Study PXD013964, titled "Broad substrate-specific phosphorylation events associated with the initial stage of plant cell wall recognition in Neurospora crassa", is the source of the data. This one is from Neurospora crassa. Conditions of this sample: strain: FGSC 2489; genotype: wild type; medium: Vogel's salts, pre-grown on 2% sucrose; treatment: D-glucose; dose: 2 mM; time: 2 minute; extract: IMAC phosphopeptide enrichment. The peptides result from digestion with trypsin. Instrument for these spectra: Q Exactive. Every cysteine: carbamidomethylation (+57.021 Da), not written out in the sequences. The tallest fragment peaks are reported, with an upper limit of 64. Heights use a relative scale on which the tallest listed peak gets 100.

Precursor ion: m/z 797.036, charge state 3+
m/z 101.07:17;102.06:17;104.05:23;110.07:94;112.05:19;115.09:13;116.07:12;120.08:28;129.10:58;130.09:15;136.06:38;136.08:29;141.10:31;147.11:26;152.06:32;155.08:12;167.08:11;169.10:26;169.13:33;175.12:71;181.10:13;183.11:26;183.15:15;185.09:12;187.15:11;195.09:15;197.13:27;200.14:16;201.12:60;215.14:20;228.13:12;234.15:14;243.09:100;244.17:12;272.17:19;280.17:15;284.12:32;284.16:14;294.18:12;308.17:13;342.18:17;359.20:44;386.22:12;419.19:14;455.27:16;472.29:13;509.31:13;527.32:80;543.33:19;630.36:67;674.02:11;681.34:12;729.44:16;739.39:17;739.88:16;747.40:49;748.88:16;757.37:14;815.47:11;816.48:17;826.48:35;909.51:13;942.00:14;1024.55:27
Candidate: STIQHNNNMNIDT[+79.9663]PVSALPSR 95%
Modified residues: phosphorylation on T13
Monoisotopic mass: 2388.0893 Da
Share of listed intensity explained: 31%
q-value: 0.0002
From protein: MADS-box MEF2 type transcription factor MIG1 (NCU02558, Q7SHQ7)
Measured neutral mass: 2388.086 Da
Peaks accounted for: imm. Q at 101.07, imm. M at 104.05, imm. H at 110.07, y1 at 175.12, y4-NH3++ at 228.13, b3-H2O at 284.16, y3-NH3 at 342.18, y3 at 359.20, y4-NH3 at 455.27, y4 at 472.29, y5 at 543.33, y6 at 630.36, b6 at 681.34, y14-H3PO4++ at 748.88, y8 at 826.48, y9-H3PO4 at 909.51, y10-H3PO4 at 1024.55